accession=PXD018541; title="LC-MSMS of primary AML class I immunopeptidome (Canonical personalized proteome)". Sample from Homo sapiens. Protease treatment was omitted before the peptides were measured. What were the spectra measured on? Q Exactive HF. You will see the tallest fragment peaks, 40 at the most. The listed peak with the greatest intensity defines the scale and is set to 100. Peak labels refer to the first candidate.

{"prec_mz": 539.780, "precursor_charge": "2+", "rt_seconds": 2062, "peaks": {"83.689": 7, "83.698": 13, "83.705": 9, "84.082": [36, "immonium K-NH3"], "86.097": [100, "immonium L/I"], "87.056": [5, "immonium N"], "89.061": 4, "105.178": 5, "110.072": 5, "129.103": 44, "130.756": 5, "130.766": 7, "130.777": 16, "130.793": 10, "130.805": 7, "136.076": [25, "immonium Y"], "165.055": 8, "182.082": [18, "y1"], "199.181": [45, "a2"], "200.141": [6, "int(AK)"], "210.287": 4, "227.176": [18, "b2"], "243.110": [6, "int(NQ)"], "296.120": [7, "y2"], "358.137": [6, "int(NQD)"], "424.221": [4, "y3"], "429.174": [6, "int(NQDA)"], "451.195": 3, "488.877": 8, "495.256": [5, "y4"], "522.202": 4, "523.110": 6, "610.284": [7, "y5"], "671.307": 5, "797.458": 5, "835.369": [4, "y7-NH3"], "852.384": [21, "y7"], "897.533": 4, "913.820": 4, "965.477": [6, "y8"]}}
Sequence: ILNQDAKNY (prob. 0.99)
Chemical formula: C47H75N13O16 | Calculated monoisotopic mass: 1077.5455 Da | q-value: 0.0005 | Protein: Protein farnesyltransferase/geranylgeranyltransferase type-1 subunit alpha (FNTA, P49354) | Location: 192-200 | Organism: Homo sapiens | Residues whose order the peaks leave open: N3-Q4